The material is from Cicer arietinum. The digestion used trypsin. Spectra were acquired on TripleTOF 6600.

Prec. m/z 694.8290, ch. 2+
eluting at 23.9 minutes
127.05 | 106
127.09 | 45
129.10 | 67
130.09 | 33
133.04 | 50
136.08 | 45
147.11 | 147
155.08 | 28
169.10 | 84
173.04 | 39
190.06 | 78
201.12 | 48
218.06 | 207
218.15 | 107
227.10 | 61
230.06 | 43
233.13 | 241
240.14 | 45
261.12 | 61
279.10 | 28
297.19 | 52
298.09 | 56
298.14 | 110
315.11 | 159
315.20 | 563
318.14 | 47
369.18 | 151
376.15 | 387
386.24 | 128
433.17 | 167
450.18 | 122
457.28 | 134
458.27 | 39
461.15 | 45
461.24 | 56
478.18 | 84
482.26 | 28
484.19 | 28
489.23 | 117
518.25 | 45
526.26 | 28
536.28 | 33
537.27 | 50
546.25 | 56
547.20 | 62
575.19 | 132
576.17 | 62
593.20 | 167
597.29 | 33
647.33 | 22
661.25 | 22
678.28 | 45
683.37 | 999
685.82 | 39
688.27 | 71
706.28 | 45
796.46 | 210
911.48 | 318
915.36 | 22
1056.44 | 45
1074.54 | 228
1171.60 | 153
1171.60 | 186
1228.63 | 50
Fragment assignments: 147.11 (y1 +K), 218.15 (y2 +A), 315.20 (y3 +P), 386.24 (y4 +A), 457.28 (y5 +A), 683.37 (y7 +PE), 796.46 (y8 +I), 911.48 (y9 +D), 1074.54 (y10 +Y), 1171.60 (y11 +P), 1228.63 (y12 +G), 218.06 (b2 +C[Carbamidomethyl]G), 315.11 (b3 +P), 478.18 (b4 +Y), 593.20 (b5 +D), 706.28 (b6 +I), 129.10 (y1-18), 130.09 (y1-17), 201.12 (y2-17), 297.19 (y3-18), 575.19 (b5-18), 688.27 (b6-18), 1056.44 (b10-18), 133.04 (a1), 190.06 (a2), 450.18 (a4), 685.82 (precursor-18(2+)), 169.10 (AP internal), 227.10 (PE internal), 233.13 (PY-28 internal), 240.14 (AAP internal), 261.12 (PY internal), 279.10 (YD internal), 298.14 (PEA internal), 369.18 (PEAA internal), 376.15 (PYD internal), 489.23 (PYDI internal), 136.08 (imm. Y)
Peptide candidates:
  C[Carbamidomethyl]GPYDIPEAAPAK, probability 0.99
Modified residues: carbamidomethylation on C1
Chemical formula: C61H93N15O20S
Monoisotopic mass: 1387.6442 Da
Matched intensity: 81%
Precursor neutral mass: 1387.643 Da